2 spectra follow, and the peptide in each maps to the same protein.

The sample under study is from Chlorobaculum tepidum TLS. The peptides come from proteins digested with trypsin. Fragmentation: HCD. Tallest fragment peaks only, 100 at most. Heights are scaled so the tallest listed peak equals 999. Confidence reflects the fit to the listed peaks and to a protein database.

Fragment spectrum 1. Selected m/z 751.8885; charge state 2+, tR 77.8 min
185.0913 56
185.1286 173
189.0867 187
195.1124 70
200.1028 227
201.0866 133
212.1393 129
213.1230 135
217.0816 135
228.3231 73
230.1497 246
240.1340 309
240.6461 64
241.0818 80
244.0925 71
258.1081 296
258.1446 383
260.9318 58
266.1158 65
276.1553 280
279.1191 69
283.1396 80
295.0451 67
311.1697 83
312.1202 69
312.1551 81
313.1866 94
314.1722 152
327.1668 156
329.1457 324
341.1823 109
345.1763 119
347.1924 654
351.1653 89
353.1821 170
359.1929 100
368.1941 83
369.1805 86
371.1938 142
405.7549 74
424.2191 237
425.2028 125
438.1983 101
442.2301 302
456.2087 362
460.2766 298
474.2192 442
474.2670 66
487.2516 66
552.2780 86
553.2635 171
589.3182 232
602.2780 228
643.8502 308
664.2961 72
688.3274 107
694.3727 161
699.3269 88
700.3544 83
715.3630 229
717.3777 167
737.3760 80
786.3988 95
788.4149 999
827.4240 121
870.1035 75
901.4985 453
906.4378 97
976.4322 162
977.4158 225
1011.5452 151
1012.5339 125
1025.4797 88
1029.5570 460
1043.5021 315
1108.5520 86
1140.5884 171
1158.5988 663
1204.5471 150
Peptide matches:
- DTKEQIAQEIAEK: 0.99
Peak labels:
ion	m/z
y2	276.1553
y3	347.1924
y4	460.2766
y5	589.3182
y6	717.3777
y6++	359.1929
y7	788.4149
y8	901.4985
y9	1029.5570
y10	1158.5988
y11++	643.8502
y12++	694.3727
b2	217.0816
b3	345.1763
b4	474.2192
b5	602.2780
b6	715.3630
b7	786.3988
b9	1043.5021
y2-H2O	258.1446
y6-NH3	700.3544
y9-H2O	1011.5452
y9-NH3	1012.5339
y10-H2O	1140.5884
b3-H2O	327.1668
b4-H2O	456.2087
b9-H2O	1025.4797
a2	189.0867
IA internal	185.1286
AQ internal	200.1028
AE internal	201.0866
TK-H2O internal	212.1393
TK internal	230.1497
EQ internal	258.1081
QIA internal	313.1866
EIA internal	314.1722
AQE internal	329.1457
EQI-H2O internal	353.1821
EQI internal	371.1938
EQIA internal	442.2301
TKEQ internal	487.2516

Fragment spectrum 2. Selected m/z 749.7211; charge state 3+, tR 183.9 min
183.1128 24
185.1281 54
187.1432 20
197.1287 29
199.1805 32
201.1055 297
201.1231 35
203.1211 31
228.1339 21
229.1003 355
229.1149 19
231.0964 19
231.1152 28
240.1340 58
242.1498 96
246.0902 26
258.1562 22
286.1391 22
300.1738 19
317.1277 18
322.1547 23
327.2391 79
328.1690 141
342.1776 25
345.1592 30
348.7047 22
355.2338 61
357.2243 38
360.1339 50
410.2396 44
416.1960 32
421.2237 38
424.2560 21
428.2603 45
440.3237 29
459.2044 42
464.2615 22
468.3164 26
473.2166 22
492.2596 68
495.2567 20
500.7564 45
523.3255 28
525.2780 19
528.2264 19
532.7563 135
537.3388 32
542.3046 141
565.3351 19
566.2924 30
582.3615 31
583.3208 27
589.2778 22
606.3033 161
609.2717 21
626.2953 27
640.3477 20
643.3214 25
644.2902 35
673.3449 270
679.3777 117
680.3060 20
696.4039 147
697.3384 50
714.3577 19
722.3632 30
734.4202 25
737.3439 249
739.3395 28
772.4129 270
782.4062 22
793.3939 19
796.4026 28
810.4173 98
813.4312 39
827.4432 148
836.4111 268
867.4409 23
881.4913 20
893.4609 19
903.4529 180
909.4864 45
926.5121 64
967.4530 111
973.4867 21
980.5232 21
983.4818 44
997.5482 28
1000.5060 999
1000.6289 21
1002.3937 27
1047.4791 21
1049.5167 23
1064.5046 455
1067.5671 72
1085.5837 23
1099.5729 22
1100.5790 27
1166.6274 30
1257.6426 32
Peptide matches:
- LAGLLNNMVASVPMVMNAVM[Oxidation]R: 0.99
Peak labels:
ion	m/z
y2	322.1547
y3	421.2237
y4	492.2596
y5	606.3033
y6	737.3439
y7	836.4111
y8	967.4530
y9	1064.5046
y9++	532.7563
b2	185.1281
b3	242.1498
b4	355.2338
b5	468.3164
b6	582.3615
b7	696.4039
b8	827.4432
b9	926.5121
b10	997.5482
y2-CH4SO	258.1562
y3-CH4SO	357.2243
y4-CH4SO	428.2603
y5-CH4SO	542.3046
y5-NH3	589.2778
y6-CH4SO	673.3449
y7-CH4SO	772.4129
y8-CH4SO	903.4529
y9-CH4SO	1000.5060
y9-NH3	1047.4791
y9-CH4SO++	500.7564
y10-CH4SO	1099.5729
y12-CH4SO	1257.6426
b6-NH3	565.3351
b7-NH3	679.3777
b8-NH3	810.4173
b9-NH3	909.4864
b10-NH3	980.5232
b12-NH3	1166.6274
a4	327.2391
a5	440.3237
MNA internal	317.1277
VPM internal	328.1690
LNN internal	342.1776
NMV internal	345.1592
NNM internal	360.1339
NMVA internal	416.1960
NNMV internal	459.2044
LNNM internal	473.2166
PMVMNA internal	644.2902
y10-CH4SO 13C	1100.5790

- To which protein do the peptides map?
  Large ribosomal subunit protein uL10 (rplJ, Q8KG17).

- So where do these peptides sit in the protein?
  DTKEQIAQEIAEK (5-17), LAGLLNNMVASVPMVMNAVMR (139-159).

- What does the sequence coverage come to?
  20%, that is 34 of 173 residues.